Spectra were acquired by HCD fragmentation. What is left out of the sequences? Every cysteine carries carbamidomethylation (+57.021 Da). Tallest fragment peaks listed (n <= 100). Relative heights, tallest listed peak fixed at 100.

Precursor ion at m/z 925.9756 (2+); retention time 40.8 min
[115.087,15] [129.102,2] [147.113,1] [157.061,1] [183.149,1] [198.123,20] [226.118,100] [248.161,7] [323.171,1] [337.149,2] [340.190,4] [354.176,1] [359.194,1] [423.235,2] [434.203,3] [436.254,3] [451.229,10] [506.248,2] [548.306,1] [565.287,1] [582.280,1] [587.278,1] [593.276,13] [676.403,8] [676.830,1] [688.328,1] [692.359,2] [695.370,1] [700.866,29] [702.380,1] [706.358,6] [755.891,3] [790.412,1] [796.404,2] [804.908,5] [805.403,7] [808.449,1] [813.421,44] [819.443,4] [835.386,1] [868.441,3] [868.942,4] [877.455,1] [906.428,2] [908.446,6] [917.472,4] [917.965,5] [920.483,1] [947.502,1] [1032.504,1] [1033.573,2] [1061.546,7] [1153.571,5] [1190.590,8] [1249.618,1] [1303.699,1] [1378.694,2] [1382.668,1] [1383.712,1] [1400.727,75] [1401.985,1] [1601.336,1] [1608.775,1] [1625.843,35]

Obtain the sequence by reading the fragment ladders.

The precursor sits at m/z 925.9756 with charge 2+, so the neutral mass is 1849.937 Da.

From a start of water plus a proton (19.018), the y ions read from the C-terminal end:
y1 147.113: +128.095 = K
y2 248.161: +101.048 = T
y4 506.248: +258.087 = tentatively E + E
y5 593.276: +87.028 = S
y6 706.358: +113.082 = L/I
y7 819.443: +113.085 = L/I
y8 947.502: +128.059 = Q
y9 1061.546: +114.044 = N
y10 1190.590: +129.044 = E
y12 1400.727: +210.137 = a gap consistent with L/I + P
y14 1625.843: +225.116 = a gap consistent with P + Q
How far from the last y ion to MH+? 225.10 = a gap consistent with P + Q

b series, N-terminal end first, starting from the mass of a proton (1.007):
b2 226.118: +225.111 = a gap consistent with P + Q
b3 323.171: +97.053 = P
b4 451.229: +128.058 = Q
b ion 790.412: +339.183 = unidentified residues
b ion 1032.504: +242.092 = a gap consistent with N + Q

These steps get as far as <225.111>PQ<210.137>ENQLLS<258.087>TK, leaving the gaps open. Leu and Ile weigh the same, so both are written L.

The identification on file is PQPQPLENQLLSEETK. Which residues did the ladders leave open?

PQ weighs 225.111, for the gap of 225.111.
PL weighs 210.137, for the gap of 210.137.
EE weighs 258.085, for the gap of 258.087.
The peptide's calculated mass is 1849.942 Da.

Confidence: 0.99
Assignments: y1 +K (147.113) | y2 +T (248.161) | y4 +EE (506.248) | y5 +S (593.276) | y6 +L (706.358) | y7 +L (819.443) | y8 +Q (947.502) | y9 +N (1061.546) | y10 +E (1190.590) | y12 +PL (1400.727) | y12++ (700.866) | y14 +PQ (1625.843) | y14++ (813.421) | y15++ +Q (877.455) | b2 +PQ (226.118) | b3 +P (323.171) | b4 +Q (451.229) | b7 +PLE (790.412) | b9 +NQ (1032.504) | y1-H2O (129.102) | y3-H2O (359.194) | y10-NH3++ (587.278) | y12-NH3 (1383.712) | y12-NH3++ (692.359) | y13-H2O++ (755.891) | y14-NH3++ (804.908) | y15-H2O++ (868.441) | y15-NH3++ (868.942) | b4-NH3 (434.203) | a2 (198.123) | a4 (423.235) | precursor-NH3++ (917.472) | internal QPQ (354.176) | internal PQPL (436.254) | internal PLENQL (695.370) | y14-NH3++ isotope (805.403) | precursor-NH3++ isotope (917.965)